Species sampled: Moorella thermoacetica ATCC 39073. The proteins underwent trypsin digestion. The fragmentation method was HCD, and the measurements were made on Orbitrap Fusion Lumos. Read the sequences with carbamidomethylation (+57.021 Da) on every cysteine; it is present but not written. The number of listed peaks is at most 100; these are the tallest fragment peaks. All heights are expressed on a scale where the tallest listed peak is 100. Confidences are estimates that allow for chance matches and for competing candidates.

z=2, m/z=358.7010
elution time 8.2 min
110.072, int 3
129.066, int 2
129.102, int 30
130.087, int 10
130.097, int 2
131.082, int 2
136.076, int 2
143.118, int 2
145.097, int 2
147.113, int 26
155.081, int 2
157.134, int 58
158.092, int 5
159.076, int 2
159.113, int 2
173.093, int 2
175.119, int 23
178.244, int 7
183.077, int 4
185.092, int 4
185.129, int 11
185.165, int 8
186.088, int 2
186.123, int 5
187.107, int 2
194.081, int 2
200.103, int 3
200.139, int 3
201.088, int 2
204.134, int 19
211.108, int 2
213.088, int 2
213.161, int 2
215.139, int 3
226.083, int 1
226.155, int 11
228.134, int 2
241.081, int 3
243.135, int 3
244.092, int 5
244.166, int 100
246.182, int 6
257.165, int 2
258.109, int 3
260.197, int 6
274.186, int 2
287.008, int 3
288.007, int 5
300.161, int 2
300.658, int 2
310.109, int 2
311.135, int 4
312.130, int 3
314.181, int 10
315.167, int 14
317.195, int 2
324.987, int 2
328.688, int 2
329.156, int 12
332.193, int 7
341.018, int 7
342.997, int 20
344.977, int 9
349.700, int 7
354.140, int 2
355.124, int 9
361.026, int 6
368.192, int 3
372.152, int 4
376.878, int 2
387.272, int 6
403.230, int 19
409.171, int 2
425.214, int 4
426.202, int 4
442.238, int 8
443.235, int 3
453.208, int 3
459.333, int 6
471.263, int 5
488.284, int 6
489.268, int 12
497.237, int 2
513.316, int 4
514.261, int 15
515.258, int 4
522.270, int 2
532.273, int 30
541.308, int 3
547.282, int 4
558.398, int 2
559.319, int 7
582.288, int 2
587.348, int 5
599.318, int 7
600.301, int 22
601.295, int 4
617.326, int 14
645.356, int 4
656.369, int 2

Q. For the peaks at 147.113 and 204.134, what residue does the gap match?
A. The observed gap, 57.021, agrees with the residue mass of glycine (G), 57.021.

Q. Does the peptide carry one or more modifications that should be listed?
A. Nope.

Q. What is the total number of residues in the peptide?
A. Residues: 7.

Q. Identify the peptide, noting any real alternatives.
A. ALEAQGK
Assignment confidence: 99%
Other candidates: none close

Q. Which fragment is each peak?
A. 157.134 a2 | 532.273 y5 | 129.102 y1-H2O | 147.113 y1 | 403.230 y4 | 204.134 y2 | 514.261 y5-H2O | 315.167 y3-NH3 | 185.129 b2 | 130.087 y1-NH3 | 314.181 y6-H2O^2 | 332.193 y3 | 186.123 y2-H2O | 645.356 y6 | 187.107 y2-NH3

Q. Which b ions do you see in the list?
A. b2.

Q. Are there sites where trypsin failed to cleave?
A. Missed sites: 0.

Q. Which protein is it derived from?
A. Aminotransferase (Moth_1955, Q2RH36), residues 27 to 33; it is shared, with other genes numbering 1.